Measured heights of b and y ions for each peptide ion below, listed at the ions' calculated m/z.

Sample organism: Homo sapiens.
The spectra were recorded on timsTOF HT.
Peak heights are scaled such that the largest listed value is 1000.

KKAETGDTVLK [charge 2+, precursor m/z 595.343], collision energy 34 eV
pic 460.313 / 740 <y4> | pic 733.409 / 1000 <y7> | pic 831.421 / 671 <b8> | pic 862.452 / 534 <y8> | pic 933.489 / 575 <y9> | pic 1061.584 / 507 <y10>

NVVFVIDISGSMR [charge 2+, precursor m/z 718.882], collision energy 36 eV
pic 313.187 / 373 <b3> | pic 460.255 / 503 <b4> | pic 537.245 / 286 <y5> | pic 559.324 / 1000 <b5> | pic 650.329 / 180 <y6> | pic 672.408 / 242 <b6> | pic 765.356 / 217 <y7> | pic 878.440 / 261 <y8>
pic 977.508 / 491 <y9> | pic 1124.577 / 286 <y10> | pic 1223.645 / 410 <y11>

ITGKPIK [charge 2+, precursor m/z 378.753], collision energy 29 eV
pic 260.197 / 256 <y2> | pic 357.250 / 223 <y3> | pic 400.255 / 87 <b4> | pic 485.345 / 165 <y4> | pic 497.308 / 224 <b5> | pic 542.366 / 312 <y5> | pic 610.392 / 66 <b6> | pic 643.414 / 1000 <y6>

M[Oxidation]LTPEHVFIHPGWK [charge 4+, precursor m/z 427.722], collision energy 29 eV
pic 333.192 / 1000 <y2> | pic 390.214 / 484 <y3> | pic 487.266 / 903 <y4> | pic 624.325 / 452 <y5> | pic 737.409 / 807 <y6> | pic 884.478 / 430 <y7> | pic 971.466 / 473 <b8> | pic 983.546 / 398 <y8>
pic 1120.605 / 301 <y9>

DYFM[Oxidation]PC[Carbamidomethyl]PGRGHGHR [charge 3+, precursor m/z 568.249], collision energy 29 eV
pic 279.098 / 240 <b2> | pic 312.178 / 199 <y2> | pic 426.166 / 294 <b3> | pic 437.231 / 461 <y8^2+> | pic 563.280 / 204 <y5> | pic 565.773 / 1000 <y10^2+> | pic 573.201 / 177 <b4> | pic 639.291 / 303 <y11^2+>
pic 712.825 / 326 <y12^2+> | pic 873.455 / 167 <y8>

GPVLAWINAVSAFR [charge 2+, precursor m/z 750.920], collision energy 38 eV
pic 254.150 / 1000 <b3> | pic 367.234 / 542 <b4> | pic 393.224 / 241 <y3> | pic 438.271 / 916 <b5> | pic 480.257 / 289 <y4> | pic 579.325 / 988 <y5> | pic 624.350 / 416 <b6> | pic 650.362 / 584 <y6>
pic 737.434 / 361 <b7> | pic 764.405 / 650 <y7> | pic 851.477 / 349 <b8> | pic 877.489 / 886 <y8> | pic 1063.568 / 578 <y9> | pic 1134.605 / 801 <y10> | pic 1247.690 / 374 <y11> | pic 1346.758 / 223 <y12>

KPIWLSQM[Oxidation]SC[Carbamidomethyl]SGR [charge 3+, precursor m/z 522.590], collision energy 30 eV
pic 319.172 / 1000 <y3> | pic 357.139 / 884 <y6^2+> | pic 479.203 / 505 <y4> | pic 525.318 / 316 <b4> | pic 566.235 / 842 <y5> | pic 624.299 / 579 <b10^2+> | pic 638.402 / 674 <b5> | pic 725.434 / 916 <b6>
pic 1000.528 / 284 <b8>

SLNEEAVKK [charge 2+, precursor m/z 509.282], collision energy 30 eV
pic 201.123 / 15 <b2> | pic 275.208 / 110 <y2> | pic 315.166 / 63 <b3> | pic 374.276 / 127 <y3> | pic 444.209 / 25 <b4> | pic 445.313 / 173 <y4> | pic 573.251 / 26 <b5> | pic 574.356 / 252 <y5>
pic 644.289 / 45 <b6> | pic 703.398 / 373 <y6> | pic 743.357 / 37 <b7> | pic 817.441 / 1000 <y7> | pic 871.452 / 7 <b8> | pic 930.525 / 19 <y8>